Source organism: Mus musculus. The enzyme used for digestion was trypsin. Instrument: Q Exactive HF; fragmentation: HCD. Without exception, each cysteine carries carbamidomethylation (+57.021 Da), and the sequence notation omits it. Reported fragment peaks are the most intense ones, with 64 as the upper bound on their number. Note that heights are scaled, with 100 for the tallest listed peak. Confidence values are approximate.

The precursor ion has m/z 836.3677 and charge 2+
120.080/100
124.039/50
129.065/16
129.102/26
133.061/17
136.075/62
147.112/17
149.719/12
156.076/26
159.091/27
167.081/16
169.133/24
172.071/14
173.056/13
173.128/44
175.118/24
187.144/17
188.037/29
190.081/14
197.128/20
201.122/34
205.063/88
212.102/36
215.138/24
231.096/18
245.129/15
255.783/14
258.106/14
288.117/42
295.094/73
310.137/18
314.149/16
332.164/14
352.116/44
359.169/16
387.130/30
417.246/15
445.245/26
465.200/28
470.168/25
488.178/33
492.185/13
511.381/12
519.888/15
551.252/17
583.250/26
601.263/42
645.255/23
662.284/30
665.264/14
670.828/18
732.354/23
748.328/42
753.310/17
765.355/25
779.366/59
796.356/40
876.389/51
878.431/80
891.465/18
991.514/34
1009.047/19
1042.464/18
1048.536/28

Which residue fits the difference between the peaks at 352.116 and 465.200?
Delta = 113.084; match: leucine or isoleucine (L/I) (residue mass 113.084).

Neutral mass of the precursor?
1670.721 Da, obtained as 2 × (m/z − 1.00728).

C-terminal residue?
Glutamate [E].

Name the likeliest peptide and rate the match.
CPETLFQPSFIGM(+15.99)E
Confidence in the match: 99%

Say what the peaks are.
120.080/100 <imm(F)>
124.039/50 <none>
129.065/16 <none>
129.102/26 <none>
133.061/17 <none>
136.075/62 <none>
147.112/17 <none>
149.719/12 <none>
156.076/26 <none>
159.091/27 <none>
167.081/16 <none>
169.133/24 <none>
172.071/14 <none>
173.056/13 <none>
173.128/44 <none>
175.118/24 <none>
187.144/17 <none>
188.037/29 <none>
190.081/14 <none>
197.128/20 <none>
201.122/34 <none>
205.063/88 <none>
212.102/36 <none>
215.138/24 <none>
231.096/18 <y2-CH4SO>
245.129/15 <none>
255.783/14 <none>
258.106/14 <none>
288.117/42 <y3-CH4SO>
295.094/73 <y2>
310.137/18 <none>
314.149/16 <none>
332.164/14 <none>
352.116/44 <y3>
359.169/16 <none>
387.130/30 <b3>
417.246/15 <none>
445.245/26 <internal PSFI>
465.200/28 <y4>
470.168/25 <b4-H2O>
488.178/33 <b4>
492.185/13 <none>
511.381/12 <none>
519.888/15 <none>
551.252/17 <none>
583.250/26 <b5-H2O>
601.263/42 <b5>
645.255/23 <none>
662.284/30 <none>
665.264/14 <none>
670.828/18 <none>
732.354/23 <y7-CH4SO>
748.328/42 <b6>
753.310/17 <none>
765.355/25 <none>
779.366/59 <none>
796.356/40 <y7>
876.389/51 <b7>
878.431/80 <none>
891.465/18 <none>
991.514/34 <none>
1009.047/19 <none>
1042.464/18 <b9-H2O>
1048.536/28 <none>

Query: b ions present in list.
b3, b4, b5, b6 and b7.

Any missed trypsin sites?
No, none.

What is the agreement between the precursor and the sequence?
Computed m/z 836.3733, giving -6.7 ppm error.